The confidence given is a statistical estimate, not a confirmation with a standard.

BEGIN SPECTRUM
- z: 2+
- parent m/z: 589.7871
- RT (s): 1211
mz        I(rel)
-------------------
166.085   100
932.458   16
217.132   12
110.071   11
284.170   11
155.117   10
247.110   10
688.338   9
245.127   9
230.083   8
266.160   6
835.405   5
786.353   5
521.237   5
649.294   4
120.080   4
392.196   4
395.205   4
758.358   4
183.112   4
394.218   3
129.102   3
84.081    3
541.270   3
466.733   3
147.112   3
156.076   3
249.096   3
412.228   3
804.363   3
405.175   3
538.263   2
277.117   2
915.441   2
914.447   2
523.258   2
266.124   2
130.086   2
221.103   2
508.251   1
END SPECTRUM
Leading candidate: VM[+15.9949]PFFEQHK [99%]
Modifications: oxidation on M2; Calculated monoisotopic mass: 1177.5590 Da; Precursor error: +0.5 ppm; Matched intensity: 44%; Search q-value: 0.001; Neutral mass: 1177.560 Da; Order not fixed by the main ion series: V1-M2
Labelled peaks:
Imm-K-NH3: 84.081
Imm-H: 110.071
Imm-F: 120.080
y_1-H2O+: 129.102
y_1-NH3+: 130.086
y_1+: 147.112
b_2-CH4SO+: 183.112
b_2+: 247.110
y_2-H2O+: 266.160
y_2+: 284.170
int. PFF: 392.196
y_3-H2O+: 394.218
y_3-NH3+: 395.205
int. FEQ: 405.175
y_3+: 412.228
y_7++: 466.733
int. PFFE: 521.237
y_4-H2O+: 523.258
y_4+: 541.270
int. PFFEQ: 649.294
y_5+: 688.338
int. PFFEQH: 786.353
y_6+: 835.405
y_7-H2O+: 914.447
y_7+: 932.458

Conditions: Digestion of the proteins employed trypsin. Fragmentation: HCD.